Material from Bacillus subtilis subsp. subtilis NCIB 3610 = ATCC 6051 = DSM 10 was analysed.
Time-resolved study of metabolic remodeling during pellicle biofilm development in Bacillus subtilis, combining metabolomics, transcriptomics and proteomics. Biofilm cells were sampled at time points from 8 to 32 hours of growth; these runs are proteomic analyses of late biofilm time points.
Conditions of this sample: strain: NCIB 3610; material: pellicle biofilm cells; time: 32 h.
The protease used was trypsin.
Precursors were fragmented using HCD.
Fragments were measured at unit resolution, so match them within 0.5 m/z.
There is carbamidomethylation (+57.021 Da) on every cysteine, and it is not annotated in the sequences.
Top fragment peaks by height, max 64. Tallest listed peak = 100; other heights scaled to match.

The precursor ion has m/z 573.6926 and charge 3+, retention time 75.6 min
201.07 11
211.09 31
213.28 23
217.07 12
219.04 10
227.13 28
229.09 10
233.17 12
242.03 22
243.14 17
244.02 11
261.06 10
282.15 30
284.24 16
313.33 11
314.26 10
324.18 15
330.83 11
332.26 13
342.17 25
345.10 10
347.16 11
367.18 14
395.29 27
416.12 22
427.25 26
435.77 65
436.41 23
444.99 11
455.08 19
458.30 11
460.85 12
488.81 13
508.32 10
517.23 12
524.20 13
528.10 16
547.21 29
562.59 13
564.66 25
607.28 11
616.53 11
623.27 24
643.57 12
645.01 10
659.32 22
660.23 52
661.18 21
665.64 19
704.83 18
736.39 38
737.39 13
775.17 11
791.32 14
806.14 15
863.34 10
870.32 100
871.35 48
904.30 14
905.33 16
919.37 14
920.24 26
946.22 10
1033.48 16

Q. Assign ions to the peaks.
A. 345.10 (y3 +GIR) | 416.12 (y4 +A) | 547.21 (y5 +M) | 660.23 (y6 +I) | 330.83 (y6(2+)) | 870.32 (y8 +PI) | 435.77 (y8(2+)) | 528.10 (y10(2+) +AI) | 342.17 (b3 +LVE) | 455.08 (b4 +I) | 736.39 (b7 +PLA) | 661.18 (y6+i) | 737.39 (b7+i) | 871.35 (y8+i)

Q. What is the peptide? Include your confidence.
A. LVEIPLAIPIIMAGIR
Posterior probability: 99%

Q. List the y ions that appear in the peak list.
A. y3, y4, y5, y6, y8 and y10.

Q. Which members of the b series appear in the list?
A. b3, b4 and b7.

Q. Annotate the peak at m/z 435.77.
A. The ion y8(2+) gives the peak at m/z 435.77; it corresponds to the last 8 residues (PIIMAGIR), charge 2+.

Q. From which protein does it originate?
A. Glycine betaine/carnitine/choline transport system permease protein OpuCB (opuCB, O34878), residues 128 to 143.